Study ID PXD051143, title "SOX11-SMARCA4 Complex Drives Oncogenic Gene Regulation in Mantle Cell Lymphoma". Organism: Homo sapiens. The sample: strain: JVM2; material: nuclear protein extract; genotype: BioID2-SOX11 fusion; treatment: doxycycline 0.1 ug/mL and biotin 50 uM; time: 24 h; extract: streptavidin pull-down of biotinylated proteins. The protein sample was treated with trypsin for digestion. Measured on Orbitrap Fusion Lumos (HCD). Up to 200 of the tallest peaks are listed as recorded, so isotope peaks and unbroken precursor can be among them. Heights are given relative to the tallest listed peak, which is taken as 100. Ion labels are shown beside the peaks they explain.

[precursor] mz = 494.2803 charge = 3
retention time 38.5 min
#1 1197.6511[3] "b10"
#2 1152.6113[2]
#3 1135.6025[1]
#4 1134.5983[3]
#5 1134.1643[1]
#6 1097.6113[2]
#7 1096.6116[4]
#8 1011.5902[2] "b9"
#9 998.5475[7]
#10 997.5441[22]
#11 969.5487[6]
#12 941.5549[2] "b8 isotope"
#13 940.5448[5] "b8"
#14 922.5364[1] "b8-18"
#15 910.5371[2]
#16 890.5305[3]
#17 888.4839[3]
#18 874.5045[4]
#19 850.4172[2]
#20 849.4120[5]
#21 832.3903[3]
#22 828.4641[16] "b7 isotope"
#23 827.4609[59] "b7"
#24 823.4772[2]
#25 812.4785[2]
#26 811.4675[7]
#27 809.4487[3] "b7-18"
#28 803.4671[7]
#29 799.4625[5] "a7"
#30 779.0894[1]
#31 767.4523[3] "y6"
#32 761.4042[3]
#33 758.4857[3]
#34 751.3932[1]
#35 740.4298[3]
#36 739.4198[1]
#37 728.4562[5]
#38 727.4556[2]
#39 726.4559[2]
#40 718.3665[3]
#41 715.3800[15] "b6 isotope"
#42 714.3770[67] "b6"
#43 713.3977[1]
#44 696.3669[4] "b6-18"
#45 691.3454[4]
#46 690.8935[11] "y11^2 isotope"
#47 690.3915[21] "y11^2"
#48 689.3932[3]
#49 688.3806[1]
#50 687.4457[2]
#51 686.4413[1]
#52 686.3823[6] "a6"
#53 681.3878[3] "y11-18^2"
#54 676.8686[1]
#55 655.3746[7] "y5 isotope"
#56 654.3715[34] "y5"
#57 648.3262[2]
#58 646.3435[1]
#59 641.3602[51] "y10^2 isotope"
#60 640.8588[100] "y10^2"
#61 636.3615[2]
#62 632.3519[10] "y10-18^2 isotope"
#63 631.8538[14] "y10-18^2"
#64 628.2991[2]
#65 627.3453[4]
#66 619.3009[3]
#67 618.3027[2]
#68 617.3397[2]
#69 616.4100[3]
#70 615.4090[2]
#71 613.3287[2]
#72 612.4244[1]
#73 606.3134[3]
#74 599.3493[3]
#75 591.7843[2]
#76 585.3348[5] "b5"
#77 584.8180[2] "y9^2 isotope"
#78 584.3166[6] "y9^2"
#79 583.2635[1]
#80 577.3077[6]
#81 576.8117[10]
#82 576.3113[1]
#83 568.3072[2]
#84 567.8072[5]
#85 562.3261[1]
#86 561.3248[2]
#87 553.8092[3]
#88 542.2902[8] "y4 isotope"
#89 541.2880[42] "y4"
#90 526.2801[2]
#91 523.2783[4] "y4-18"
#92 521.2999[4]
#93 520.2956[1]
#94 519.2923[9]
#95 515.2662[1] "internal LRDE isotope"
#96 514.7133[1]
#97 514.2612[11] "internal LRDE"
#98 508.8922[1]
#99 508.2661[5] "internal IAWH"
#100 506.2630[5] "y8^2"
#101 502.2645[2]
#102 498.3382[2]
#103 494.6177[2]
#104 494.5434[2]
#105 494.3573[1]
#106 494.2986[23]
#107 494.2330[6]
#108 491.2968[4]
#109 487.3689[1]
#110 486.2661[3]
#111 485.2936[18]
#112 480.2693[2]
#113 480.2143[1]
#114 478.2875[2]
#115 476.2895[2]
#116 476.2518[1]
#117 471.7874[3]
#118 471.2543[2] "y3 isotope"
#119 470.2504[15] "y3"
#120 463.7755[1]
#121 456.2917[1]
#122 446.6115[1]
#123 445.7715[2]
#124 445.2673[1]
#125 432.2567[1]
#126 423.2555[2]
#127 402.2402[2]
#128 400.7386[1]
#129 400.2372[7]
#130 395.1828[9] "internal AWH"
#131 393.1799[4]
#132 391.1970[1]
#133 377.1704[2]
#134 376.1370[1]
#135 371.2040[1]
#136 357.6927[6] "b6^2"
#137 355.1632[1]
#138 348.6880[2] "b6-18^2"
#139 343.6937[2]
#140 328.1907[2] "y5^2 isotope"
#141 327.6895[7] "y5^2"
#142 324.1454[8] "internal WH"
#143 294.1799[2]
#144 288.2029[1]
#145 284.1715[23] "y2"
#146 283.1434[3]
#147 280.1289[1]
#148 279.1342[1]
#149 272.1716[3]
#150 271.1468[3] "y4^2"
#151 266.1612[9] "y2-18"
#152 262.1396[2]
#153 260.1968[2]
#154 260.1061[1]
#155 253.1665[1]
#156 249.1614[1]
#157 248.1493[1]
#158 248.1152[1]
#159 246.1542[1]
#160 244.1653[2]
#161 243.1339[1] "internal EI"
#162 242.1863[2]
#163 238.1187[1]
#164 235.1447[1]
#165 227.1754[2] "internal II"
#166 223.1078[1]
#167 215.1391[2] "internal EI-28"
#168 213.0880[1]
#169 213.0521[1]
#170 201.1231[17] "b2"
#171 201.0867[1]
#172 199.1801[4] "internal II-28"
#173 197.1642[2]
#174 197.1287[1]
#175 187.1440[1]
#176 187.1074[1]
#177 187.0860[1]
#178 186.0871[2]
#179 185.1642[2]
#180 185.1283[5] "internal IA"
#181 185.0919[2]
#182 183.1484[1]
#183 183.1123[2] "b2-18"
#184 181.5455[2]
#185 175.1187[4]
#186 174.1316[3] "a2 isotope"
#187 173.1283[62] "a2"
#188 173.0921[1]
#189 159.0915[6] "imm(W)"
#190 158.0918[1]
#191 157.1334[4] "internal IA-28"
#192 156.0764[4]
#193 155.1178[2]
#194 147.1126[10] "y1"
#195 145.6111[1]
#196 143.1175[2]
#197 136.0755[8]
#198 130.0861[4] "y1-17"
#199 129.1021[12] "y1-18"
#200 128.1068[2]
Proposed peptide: TVLRDEIIAWHK
ID confidence: 0.99
Molecular formula: C68H109N19O18 | Theoretical neutral mass: 1479.8198 Da | Precursor mass error: -0.5 ppm | Cleavages seen: 11 of 11 | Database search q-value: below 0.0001 | Protein: Transformation/transcription domain-associated protein (TRRAP, Q9Y4A5) | Position in protein: 3772-3783